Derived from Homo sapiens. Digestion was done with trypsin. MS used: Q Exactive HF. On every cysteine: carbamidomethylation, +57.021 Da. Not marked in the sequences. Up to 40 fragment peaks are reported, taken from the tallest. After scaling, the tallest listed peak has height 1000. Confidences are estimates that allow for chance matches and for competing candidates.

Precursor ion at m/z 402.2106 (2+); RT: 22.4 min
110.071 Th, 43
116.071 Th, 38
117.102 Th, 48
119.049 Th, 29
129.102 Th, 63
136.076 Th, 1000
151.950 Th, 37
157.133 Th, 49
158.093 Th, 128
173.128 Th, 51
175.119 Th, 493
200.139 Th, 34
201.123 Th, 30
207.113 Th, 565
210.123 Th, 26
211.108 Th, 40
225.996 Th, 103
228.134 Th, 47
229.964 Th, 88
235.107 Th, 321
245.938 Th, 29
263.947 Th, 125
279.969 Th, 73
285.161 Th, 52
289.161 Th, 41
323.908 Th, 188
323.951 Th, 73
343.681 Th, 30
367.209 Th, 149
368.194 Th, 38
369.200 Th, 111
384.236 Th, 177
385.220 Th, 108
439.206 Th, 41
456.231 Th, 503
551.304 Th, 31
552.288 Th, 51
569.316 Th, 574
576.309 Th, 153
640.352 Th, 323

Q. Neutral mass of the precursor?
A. 802.407 Da, calculated as (m/z − 1.00728) × 2.

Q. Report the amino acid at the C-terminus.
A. Arginine (R).

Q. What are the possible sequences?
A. YALSGHR
Est. probability: 0.99
Other contenders: -

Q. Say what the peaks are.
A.
- 175.119: y1
- 369.200: y3
- 456.231: y4
- 569.316: y5
- 285.161: y5^2
- 640.352: y6
- 235.107: b2
- 158.093: y1-17
- 439.206: y4-17
- 551.304: y5-18
- 552.288: y5-17
- 207.113: a2
- 173.128: int LS-28
- 201.123: int LS
- 110.071: imm(H)
- 136.076: imm(Y)

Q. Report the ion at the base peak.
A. m/z 136.076, ion imm(Y), the immonium ion of tyrosine.

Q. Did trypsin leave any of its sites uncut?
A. No site was missed.

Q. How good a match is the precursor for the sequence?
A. Error -2.4 ppm vs. calculated m/z 402.2116.

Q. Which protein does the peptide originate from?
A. Platelet-activating factor acetylhydrolase IB subunit beta (PAFAH1B1, P43034), residues 102 to 108.